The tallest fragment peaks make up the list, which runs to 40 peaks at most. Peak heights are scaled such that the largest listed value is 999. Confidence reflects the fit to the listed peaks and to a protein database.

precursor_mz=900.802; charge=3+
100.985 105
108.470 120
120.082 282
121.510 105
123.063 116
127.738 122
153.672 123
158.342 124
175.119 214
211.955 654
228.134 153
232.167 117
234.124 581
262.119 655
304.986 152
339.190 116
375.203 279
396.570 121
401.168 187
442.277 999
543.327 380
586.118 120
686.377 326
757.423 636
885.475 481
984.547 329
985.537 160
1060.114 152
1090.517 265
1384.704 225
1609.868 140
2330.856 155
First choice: NFIGDEPFAVLLGDDIVQAE[Methyl]TPGLR - 0.40; else something else - 0.60
Marked peaks:
175.119  y1 +R
442.277  y4 +PGL
543.327  y5 +T
686.377  y6 +E[Methyl]
757.423  y7 +A
885.475  y8 +Q
984.547  y9 +V
1384.704  y13
262.119  b2 +NF
375.203  b3 +I
1090.517  b10
234.124  a2
228.134  internal VQ
401.168  internal LGDD
120.082  imm(F)

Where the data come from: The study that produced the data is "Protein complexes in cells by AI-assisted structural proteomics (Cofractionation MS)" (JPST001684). The biological material was derived from Bacillus subtilis subsp. subtilis str. 168. Conditions of this sample: strain: 168. The peptides come from proteins digested with trypsin. The instrument was Q Exactive.